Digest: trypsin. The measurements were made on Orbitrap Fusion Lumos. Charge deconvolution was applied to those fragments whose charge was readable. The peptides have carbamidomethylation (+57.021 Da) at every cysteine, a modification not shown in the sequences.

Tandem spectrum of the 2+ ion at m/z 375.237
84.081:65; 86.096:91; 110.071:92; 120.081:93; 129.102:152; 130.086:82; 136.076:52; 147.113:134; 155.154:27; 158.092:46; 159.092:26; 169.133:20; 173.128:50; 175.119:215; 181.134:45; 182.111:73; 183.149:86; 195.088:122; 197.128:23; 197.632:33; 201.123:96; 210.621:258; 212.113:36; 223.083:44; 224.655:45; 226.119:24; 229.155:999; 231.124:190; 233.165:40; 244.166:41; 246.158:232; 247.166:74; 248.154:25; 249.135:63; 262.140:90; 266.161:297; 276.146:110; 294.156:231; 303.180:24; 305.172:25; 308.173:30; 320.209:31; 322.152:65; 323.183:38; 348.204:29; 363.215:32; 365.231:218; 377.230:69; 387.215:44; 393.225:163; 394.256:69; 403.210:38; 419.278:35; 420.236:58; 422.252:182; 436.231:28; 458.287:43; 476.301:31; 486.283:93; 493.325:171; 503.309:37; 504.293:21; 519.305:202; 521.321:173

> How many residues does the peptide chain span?
Its length is 7 residues.

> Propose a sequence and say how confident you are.
KHGVVPL
Conf.: 0.85
Close rivals: none of these (0.15)

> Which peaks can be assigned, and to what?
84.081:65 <imm. K-NH3>; 86.096:91 <imm. L/I>; 110.071:92 <imm. H>; 120.081:93 <?>; 129.102:152 <?>; 130.086:82 <?>; 136.076:52 <?>; 147.113:134 <?>; 155.154:27 <?>; 158.092:46 <?>; 159.092:26 <?>; 169.133:20 <?>; 173.128:50 <?>; 175.119:215 <?>; 181.134:45 <?>; 182.111:73 <?>; 183.149:86 <?>; 195.088:122 <?>; 197.128:23 <?>; 197.632:33 <?>; 201.123:96 <?>; 210.621:258 <?>; 212.113:36 <?>; 223.083:44 <?>; 224.655:45 <?>; 226.119:24 <?>; 229.155:999 <y2>; 231.124:190 <?>; 233.165:40 <?>; 244.166:41 <?>; 246.158:232 <?>; 247.166:74 <?>; 248.154:25 <b2-H2O>; 249.135:63 <b2-NH3>; 262.140:90 <?>; 266.161:297 <b2>; 276.146:110 <?>; 294.156:231 <int(HGV)>; 303.180:24 <?>; 305.172:25 <b3-H2O>; 308.173:30 <?>; 320.209:31 <?>; 322.152:65 <?>; 323.183:38 <b3>; 348.204:29 <?>; 363.215:32 <?>; 365.231:218 <?>; 377.230:69 <?>; 387.215:44 <?>; 393.225:163 <int(HGVV)>; 394.256:69 <a4>; 403.210:38 <?>; 419.278:35 <?>; 420.236:58 <?>; 422.252:182 <b4>; 436.231:28 <?>; 458.287:43 <?>; 476.301:31 <?>; 486.283:93 <?>; 493.325:171 <a5>; 503.309:37 <b5-H2O>; 504.293:21 <b5-NH3>; 519.305:202 <?>; 521.321:173 <b5>

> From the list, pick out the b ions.
b2, b3, b4 and b5.

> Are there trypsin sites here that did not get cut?
1 missed: after K1.

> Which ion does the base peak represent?
m/z 229.155: y2, the last 2 residues (PL), charge 1+.